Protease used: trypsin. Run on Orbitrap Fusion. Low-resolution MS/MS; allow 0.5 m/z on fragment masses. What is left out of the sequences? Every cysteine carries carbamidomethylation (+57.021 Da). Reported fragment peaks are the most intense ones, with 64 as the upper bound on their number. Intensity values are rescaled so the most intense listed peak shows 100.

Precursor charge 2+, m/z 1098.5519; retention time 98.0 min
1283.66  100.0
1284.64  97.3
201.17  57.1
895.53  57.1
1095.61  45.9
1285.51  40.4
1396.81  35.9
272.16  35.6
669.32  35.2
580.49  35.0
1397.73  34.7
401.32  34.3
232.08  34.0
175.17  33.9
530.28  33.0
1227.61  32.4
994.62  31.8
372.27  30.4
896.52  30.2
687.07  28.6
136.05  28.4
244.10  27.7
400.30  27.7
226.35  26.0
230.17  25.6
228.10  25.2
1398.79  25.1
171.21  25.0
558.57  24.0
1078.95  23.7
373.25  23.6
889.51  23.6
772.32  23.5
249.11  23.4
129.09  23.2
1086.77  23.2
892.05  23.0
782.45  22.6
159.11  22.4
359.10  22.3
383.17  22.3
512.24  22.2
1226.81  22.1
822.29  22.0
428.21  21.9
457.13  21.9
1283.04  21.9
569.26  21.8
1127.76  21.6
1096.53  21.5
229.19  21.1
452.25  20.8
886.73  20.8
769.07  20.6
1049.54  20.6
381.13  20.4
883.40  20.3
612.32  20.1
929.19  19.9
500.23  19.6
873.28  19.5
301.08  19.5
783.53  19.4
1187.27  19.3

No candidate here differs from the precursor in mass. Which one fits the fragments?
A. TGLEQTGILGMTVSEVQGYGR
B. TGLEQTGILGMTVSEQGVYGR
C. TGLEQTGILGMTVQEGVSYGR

Candidate A. The matched b and y ions number 15 for A, 13 for B and 13 for C.

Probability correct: 0.99
Annotated peaks: {"136.05": "Imm-Y", "159.11": "b2+", "175.17": "y1+", "232.08": "y2+", "244.10": "a3+", "272.16": "b3+", "383.17": "b4-H2O+", "401.32": "b4+", "452.25": "y4+", "512.24": "b5-NH3+", "580.49": "y5+", "612.32": "b6-H2O+", "669.32": "b7-H2O+", "782.45": "b8-H2O+", "895.53": "y8+", "896.52": "y8+ iso1", "994.62": "y9+", "1095.61": "y10+", "1096.53": "y10+ iso1", "1226.81": "y11+", "1283.66": "y12+", "1284.64": "y12+ iso1", "1396.81": "y13+", "1397.73": "y13+ iso1"}